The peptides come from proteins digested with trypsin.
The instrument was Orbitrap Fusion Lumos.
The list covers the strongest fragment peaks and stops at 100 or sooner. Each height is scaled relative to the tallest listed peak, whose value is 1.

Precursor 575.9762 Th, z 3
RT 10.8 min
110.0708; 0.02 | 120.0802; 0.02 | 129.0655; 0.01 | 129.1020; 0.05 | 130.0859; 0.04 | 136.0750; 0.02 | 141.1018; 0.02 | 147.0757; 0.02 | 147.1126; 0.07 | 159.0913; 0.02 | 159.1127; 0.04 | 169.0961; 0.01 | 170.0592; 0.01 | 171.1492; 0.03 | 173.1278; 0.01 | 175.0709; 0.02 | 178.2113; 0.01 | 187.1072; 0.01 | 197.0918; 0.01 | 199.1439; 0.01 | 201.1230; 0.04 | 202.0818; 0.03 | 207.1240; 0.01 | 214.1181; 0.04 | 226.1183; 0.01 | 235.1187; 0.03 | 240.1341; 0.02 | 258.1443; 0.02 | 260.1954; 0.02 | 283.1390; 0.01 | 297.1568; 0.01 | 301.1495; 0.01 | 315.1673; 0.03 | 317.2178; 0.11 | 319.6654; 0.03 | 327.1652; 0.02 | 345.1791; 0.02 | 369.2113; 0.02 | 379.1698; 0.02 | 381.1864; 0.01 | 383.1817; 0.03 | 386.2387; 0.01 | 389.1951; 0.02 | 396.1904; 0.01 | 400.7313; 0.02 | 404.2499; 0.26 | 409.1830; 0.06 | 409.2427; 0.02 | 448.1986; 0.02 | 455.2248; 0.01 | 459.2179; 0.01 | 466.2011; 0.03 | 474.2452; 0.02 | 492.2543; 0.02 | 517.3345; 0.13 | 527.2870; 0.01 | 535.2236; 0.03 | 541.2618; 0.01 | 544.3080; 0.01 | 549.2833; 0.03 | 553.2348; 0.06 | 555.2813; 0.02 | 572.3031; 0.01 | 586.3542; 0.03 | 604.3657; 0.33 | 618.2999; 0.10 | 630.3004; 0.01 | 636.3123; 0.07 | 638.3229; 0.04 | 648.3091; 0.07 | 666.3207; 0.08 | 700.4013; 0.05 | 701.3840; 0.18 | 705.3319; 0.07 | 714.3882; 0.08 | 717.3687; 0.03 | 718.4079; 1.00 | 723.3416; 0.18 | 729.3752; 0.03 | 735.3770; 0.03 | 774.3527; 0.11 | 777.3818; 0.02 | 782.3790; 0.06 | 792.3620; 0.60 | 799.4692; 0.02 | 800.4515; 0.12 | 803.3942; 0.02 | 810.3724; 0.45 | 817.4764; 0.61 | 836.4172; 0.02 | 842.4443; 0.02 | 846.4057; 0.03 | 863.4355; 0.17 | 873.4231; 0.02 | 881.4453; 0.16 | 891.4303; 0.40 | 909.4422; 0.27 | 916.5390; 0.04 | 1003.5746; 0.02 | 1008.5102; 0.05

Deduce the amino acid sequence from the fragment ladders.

The neutral mass is 1724.907 Da for the 3+ precursor at m/z 575.9762.

y ions in order from the C-terminus, measured from water plus a proton (19.018):
y1 147.1126: +128.0948 = K
y2 260.1954: +113.0828 = L/I
y3 317.2178: +57.0224 = G
y4 404.2499: +87.0321 = S
y5 517.3345: +113.0846 = L/I
y6 604.3657: +87.0312 = S
y7 718.4079: +114.0422 = N
y8 817.4764: +99.0685 = V
y9 916.5390: +99.0626 = V
y10 1003.5746: +87.0356 = S
Step from the final y ion to the whole peptide (MH+): 722.34 = an unassigned stretch

For the b series, read from the N-terminus and start from a proton (1.007):
b2 175.0709: +174.0636 = maybe S + S
b4 409.1830: +234.1121 = perhaps A + Y, or F + S, or H + P (order unknown)
b5 466.2011: +57.0181 = G
b6 553.2348: +87.0337 = S
b7 666.3207: +113.0859 = L/I
b8 723.3416: +57.0209 = G
b9 810.3724: +87.0308 = S
b10 909.4422: +99.0698 = V
b11 1008.5102: +99.0680 = V

From these steps alone: [gap 174.0636][gap 234.1121]GSLGSVVNSLSGLK. Each L may be isoleucine.

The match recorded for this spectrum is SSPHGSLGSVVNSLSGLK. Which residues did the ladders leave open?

SS weighs 174.064, for the gap of 174.0636.
PH weighs 234.112, for the gap of 234.1121.
Whole peptide: calculated 1724.906 Da, measured 1724.907.

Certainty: confident, 99%
Peak annotations: 147.1126 = y1 | 260.1954 = y2 | 317.2178 = y3 | 159.1127 = y3²⁺ | 404.2499 = y4 | 517.3345 = y5 | 604.3657 = y6 | 718.4079 = y7 | 817.4764 = y8 | 409.2427 = y8²⁺ | 916.5390 = y9 | 1003.5746 = y10 | 175.0709 = b2 | 409.1830 = b4 | 466.2011 = b5 | 553.2348 = b6 | 666.3207 = b7 | 723.3416 = b8 | 810.3724 = b9 | 909.4422 = b10 | 455.2248 = b10²⁺ | 1008.5102 = b11 | 129.1020 = y1-H2O | 130.0859 = y1-NH3 | 386.2387 = y4-H2O | 586.3542 = y6-H2O | 700.4013 = y7-H2O | 701.3840 = y7-NH3 | 799.4692 = y8-H2O | 800.4515 = y8-NH3 | 400.7313 = y8-NH3²⁺ | 535.2236 = b6-H2O | 648.3091 = b7-H2O | 705.3319 = b8-H2O | 792.3620 = b9-H2O | 891.4303 = b10-H2O | 147.0757 = a2 | 381.1864 = a4 | 638.3229 = a7 | 782.3790 = a9 | 881.4453 = a10 | 169.0961 = int SV-H2O | 171.1492 = int VV-CO | 173.1278 = int SL-CO | 187.1072 = int SV | 199.1439 = int VV | 201.1230 = int SL | 202.0818 = int NS | 207.1240 = int PH-CO | 214.1181 = int VN | 235.1187 = int PH | 240.1341 = int GSL-H2O | 258.1443 = int GSL | 283.1390 = int VNS-H2O | 297.1568 = int NSL-H2O | 301.1495 = int VNS | 315.1673 = int NSL | 345.1791 = int SLGS | 379.1698 = int SPHG | 492.2543 = int PHGSL | 110.0708 = imm H